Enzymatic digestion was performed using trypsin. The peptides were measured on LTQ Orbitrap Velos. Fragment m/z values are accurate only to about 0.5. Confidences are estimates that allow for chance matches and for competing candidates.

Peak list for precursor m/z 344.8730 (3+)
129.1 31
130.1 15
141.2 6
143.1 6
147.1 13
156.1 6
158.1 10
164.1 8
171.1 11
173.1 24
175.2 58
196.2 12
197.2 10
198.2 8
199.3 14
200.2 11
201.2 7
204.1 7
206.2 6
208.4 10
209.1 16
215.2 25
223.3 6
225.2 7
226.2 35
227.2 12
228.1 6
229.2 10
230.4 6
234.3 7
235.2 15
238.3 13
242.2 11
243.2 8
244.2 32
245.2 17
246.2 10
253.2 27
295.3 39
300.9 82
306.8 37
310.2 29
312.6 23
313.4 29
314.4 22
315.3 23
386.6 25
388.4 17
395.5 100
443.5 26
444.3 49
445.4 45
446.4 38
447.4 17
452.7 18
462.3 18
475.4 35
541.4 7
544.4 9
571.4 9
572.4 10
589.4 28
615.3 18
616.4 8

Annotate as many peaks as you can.
m/z 395.5: y7++
m/z 295.3: y5++
m/z 306.8: y8+++
m/z 226.2: b2-H2O
m/z 475.4: y4
m/z 244.2: b2
m/z 129.1: y1-H2O
m/z 589.4: y5
m/z 388.4: y3
m/z 238.3: y4++
m/z 147.1: y1
m/z 541.4: b5-NH3

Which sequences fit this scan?
#1 DKSINSLKK	near certain

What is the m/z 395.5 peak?
What appears at m/z 395.5 is y7++, namely the last 7 residues (SINSLKK), charge 2+.

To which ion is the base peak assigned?
The peak at m/z 395.5 comes from y7++, that is, the last 7 residues (SINSLKK), charge 2+.

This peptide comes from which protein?
Antiviral innate immune response effector IFIT1 (IFIT1, P09914), residues 416 to 424.

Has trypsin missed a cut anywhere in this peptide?
2, after K2 and K8.